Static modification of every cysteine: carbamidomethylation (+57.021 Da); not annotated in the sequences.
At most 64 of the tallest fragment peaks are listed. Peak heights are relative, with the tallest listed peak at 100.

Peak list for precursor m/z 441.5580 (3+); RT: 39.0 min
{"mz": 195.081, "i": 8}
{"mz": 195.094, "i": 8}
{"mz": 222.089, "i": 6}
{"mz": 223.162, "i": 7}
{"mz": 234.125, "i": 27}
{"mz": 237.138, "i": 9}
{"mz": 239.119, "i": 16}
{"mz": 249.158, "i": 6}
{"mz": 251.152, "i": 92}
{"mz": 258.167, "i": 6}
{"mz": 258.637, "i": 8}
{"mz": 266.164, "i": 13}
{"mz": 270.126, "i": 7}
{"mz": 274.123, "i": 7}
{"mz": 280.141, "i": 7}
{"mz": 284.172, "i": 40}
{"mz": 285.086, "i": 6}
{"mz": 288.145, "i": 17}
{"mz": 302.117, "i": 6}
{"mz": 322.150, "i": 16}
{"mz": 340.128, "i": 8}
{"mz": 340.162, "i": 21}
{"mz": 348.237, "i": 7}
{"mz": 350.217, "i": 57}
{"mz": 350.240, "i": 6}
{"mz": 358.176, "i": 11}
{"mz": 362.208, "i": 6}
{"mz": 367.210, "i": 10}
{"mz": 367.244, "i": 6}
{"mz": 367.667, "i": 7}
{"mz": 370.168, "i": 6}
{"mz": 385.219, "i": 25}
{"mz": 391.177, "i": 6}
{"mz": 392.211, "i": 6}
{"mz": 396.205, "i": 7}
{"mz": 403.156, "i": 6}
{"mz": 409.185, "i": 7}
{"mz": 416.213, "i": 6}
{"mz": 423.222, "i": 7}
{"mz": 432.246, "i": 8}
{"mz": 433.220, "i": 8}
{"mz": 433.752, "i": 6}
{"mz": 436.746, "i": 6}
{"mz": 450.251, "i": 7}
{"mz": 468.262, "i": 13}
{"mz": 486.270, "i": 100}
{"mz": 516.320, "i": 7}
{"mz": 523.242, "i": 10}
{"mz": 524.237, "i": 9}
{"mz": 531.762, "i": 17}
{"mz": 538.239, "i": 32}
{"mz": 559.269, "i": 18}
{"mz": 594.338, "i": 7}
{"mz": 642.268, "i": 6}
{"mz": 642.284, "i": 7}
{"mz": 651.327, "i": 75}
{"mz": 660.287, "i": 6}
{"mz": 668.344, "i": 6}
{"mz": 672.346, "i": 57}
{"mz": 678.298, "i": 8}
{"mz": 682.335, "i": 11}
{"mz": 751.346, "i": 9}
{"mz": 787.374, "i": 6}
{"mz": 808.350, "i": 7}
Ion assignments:
284.172,y_2 +HK
385.219,y_3 +T
486.270,y_4 +T
672.346,y_5 +W
787.374,y_6 +D
251.152,b_2 +LH
350.217,b_3 +V
651.327,b_5 +WD
266.164,y_2-H2O
367.210,y_3-H2O
468.262,y_4-H2O
322.150,internal TTH-H2O
340.162,internal TTH
538.239,internal HVWD
Putative IDs:
#1 LHVWDWTTHK (0.50)
#2 IHVWDWTTHK (0.50)

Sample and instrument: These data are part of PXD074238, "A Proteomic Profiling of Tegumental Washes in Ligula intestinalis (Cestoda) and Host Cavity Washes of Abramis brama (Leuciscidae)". Washes in PBS with protease inhibitors; SDS lysis, TCEP reduction, chloroacetamide alkylation, S-Trap trypsin digestion; nano-LC on Aurora C18 column, 70-min gradient; timsTOF Pro positive-mode DDA-PASEF. Conditions of this sample: extract: PBS wash with protease inhibitors. Digest: trypsin. Source instrument: timsTOF Pro.